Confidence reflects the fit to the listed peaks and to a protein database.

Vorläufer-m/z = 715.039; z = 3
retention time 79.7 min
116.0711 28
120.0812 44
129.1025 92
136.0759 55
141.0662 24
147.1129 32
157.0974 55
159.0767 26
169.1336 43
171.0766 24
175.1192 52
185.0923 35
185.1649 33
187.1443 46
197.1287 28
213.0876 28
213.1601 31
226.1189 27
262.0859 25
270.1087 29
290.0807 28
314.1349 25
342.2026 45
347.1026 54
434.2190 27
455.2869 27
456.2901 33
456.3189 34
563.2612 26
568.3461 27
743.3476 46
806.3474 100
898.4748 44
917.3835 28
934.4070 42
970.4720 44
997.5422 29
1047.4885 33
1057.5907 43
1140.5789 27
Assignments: 806.3474 is y7, 175.1192 is y1, 898.4748 is b10, 934.4070 is y8, 1047.4885 is y9, 997.5422 is b11, 917.3835 is y8-NH3, 226.1189 is b2-NH3, 434.2190 is y3, 563.2612 is y4
Putative peptide: KNGAVQAASAVVLQGGEEMQR (prob. 90%)
Modifications: none | Monoisotopic mass: 2142.0852 Da | Matched intensity: 27% | Bonds covered: 8 of 20 | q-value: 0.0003

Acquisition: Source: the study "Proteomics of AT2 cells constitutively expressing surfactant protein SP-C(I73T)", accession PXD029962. The sample was obtained from Mus musculus. Experimental condition: strain: C57BL/6J; material: isolated lung alveolar type 2 cells; genotype: Sftpc I73T knock-in (I73T/CreERT). Protease used: trypsin. Instrument: Q Exactive HF, HCD.